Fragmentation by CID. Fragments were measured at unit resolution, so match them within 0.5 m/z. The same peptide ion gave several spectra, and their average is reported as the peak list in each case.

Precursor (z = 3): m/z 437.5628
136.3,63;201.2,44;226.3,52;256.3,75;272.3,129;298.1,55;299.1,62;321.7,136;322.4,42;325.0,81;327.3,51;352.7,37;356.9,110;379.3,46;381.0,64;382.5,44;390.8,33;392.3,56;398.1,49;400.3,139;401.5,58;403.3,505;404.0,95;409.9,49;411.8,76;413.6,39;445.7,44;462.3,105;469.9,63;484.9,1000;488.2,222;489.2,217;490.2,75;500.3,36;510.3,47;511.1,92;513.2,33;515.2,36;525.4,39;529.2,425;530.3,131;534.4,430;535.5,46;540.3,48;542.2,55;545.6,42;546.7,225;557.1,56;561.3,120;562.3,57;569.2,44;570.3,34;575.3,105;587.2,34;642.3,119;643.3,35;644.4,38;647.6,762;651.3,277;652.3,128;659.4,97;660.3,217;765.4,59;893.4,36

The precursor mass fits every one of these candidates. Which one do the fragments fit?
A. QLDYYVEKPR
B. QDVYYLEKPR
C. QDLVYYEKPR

B.

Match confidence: very strong
Ion assignments: y2 +PR at 272.3, y3 +K at 400.3, y4 +E at 529.2, y5 +L at 642.3, y5++ at 321.7, y6++ +Y at 403.3, y7++ +Y at 484.9, y8++ +V at 534.4, y8+++ at 356.9, b3-H2O at 325.0, b4-H2O at 488.2, b5-H2O at 651.3, b7-H2O at 893.4, y4 13C at 530.3, y5 13C at 643.3, b5-H2O 13C at 652.3